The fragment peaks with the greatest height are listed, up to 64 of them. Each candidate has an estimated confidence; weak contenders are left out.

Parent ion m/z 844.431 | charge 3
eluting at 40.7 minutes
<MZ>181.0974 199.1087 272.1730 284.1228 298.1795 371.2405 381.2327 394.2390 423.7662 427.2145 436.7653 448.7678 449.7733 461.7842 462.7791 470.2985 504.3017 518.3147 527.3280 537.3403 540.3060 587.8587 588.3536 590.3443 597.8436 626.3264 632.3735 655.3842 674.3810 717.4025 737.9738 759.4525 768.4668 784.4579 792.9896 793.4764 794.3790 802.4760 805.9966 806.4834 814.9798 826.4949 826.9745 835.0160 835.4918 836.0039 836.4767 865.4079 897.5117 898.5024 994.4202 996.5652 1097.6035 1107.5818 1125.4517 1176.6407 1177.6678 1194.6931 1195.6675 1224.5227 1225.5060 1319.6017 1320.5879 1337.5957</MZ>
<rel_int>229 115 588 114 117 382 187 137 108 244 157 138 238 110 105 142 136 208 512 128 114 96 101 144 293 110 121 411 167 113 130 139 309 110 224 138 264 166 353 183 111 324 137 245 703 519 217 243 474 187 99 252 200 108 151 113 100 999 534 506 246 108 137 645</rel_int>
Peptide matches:
* VPPNNSNAAEDDLPTVELQGVVPR 90%
PTMs: none
Formula: C108H175N31O39
Calculated mass: 2530.2663 Da
Explained intensity: 46%
Bonds covered: 11 of 23
Protein: Coagulation factor XIII A chain (F13A1, P00488)
Position in protein: 15-38
Neutral mass: 2530.271 Da
What each peak is:
272.1730	y2
371.2405	y3
527.3280	y5
655.3842	y6
768.4668	y7
897.5117	y8
996.5652	y9
1194.6931	y11
597.8436	y11²⁺
794.3790	b8
865.4079	b9
1224.5227	b12
1337.5957	b13
540.3060	y10-H2O²⁺
1177.6678	y11-NH3
1319.6017	b13-H2O
1320.5879	b13-NH3
181.0974	PT-H2O internal
199.1087	PT internal
427.2145	DLPT internal

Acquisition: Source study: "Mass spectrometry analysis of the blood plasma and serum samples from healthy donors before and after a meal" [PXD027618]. The material is from Homo sapiens. Experimental condition: material: blood serum; clinical group: healthy; extract: endogenous peptides (below 10 kDa ultrafiltrate, C18 desalted). No enzymatic digestion preceded the measurement of these peptides. Instrument: Q Exactive HF.